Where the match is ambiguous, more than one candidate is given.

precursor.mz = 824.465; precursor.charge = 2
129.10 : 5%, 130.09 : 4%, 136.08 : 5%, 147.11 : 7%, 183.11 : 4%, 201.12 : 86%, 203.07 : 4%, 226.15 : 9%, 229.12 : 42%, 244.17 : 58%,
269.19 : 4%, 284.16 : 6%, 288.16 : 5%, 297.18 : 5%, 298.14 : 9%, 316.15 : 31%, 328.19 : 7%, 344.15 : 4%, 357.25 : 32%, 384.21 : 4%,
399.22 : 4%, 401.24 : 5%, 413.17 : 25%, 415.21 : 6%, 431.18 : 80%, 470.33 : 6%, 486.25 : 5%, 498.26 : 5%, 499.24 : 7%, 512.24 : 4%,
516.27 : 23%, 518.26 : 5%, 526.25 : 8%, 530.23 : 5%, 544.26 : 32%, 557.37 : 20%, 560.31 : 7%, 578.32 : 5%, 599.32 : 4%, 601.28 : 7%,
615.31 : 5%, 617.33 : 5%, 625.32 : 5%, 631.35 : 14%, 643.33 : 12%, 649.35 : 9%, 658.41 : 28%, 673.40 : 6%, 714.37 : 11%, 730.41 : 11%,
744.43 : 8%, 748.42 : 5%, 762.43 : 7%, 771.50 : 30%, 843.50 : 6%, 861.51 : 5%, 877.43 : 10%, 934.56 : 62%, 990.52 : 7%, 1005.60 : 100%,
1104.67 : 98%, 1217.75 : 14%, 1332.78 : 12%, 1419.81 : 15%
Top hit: DLSDIVAYLTSILPK
Confidence in the match: 99%
PTMs: none; Calculated monoisotopic mass: 1646.9131 Da; Intensity explained: 84%; Observed mass: 1646.915 Da
Fragment ions:
mz,ion
129.10,y1-H2O
130.09,y1-NH3
136.08,immonium Y
147.11,y1
201.12,a2
203.07,SD internal
226.15,y2-H2O
229.12,b2
244.17,y2
288.16,a3
298.14,b3-H2O
316.15,b3
328.19,DIV internal
357.25,y3
399.22,DIVA internal
413.17,b4-H2O
431.18,b4
470.33,y4
516.27,a5
526.25,b5-H2O
544.26,b5
557.37,y5
625.32,b6-H2O
643.33,b6
658.41,y6
714.37,b7
771.50,y7
877.43,b8
934.56,y8
990.52,b9
1005.60,y9
1104.67,y10
1217.75,y11
1332.78,y12
1419.81,y13

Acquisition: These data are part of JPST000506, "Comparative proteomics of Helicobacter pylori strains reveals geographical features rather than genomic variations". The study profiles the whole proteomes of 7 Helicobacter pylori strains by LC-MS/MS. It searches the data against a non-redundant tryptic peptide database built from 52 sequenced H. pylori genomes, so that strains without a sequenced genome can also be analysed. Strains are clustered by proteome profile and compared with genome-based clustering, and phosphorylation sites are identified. The sample: organism: Helicobacter pylori. Digestion was done with trypsin.